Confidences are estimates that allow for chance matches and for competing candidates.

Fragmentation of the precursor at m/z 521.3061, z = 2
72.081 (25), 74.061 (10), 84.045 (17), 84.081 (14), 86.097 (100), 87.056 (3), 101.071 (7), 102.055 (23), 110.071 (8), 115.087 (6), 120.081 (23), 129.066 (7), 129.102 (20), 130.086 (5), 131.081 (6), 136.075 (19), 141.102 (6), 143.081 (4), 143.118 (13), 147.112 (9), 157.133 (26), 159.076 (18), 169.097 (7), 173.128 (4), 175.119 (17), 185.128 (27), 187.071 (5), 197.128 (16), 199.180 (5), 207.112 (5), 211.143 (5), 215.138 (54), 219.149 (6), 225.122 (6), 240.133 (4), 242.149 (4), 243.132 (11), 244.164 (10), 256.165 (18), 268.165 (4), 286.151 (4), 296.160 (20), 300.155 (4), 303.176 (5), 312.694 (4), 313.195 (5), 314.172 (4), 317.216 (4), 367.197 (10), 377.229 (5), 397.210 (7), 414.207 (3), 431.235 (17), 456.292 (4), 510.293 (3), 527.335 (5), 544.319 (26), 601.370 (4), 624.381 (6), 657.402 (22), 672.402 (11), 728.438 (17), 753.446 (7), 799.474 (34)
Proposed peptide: EIAALIQQR, almost certain
Elemental formula: C45H80N14O14
Calculated mass: 1040.5978 Da
Source protein: Enhancer of mRNA-decapping protein 4 C-terminal domain-containing protein (PTTT1_LOCUS45005, A0A8J9SUW7)
Order taken from the database: E1-I2
Peak labels: 84.045 -> immonium E-H2O | 86.097 -> immonium L/I | 101.071 -> immonium Q | 102.055 -> a1 | 115.087 -> AA-CO internal | 143.081 -> AA internal | 157.133 -> IA-CO internal | 175.119 -> y1 | 185.128 -> IA internal | 215.138 -> a2 | 225.122 -> b2-H2O | 242.149 -> IQ internal | 243.132 -> b2 | 256.165 -> IAA internal | 286.151 -> y2-NH3 | 296.160 -> b3-H2O | 303.176 -> y2 | 314.172 -> b3 | 367.197 -> b4-H2O | 414.207 -> y3-NH3 | 431.235 -> y3 | 544.319 -> y4 | 657.402 -> y5 | 728.438 -> y6 | 799.474 -> y7

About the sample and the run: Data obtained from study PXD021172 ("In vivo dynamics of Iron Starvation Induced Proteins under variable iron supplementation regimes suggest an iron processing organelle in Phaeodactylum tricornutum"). Organism: Phaeodactylum tricornutum. Digestion enzyme: trypsin. Spectrometer: Q Exactive Plus.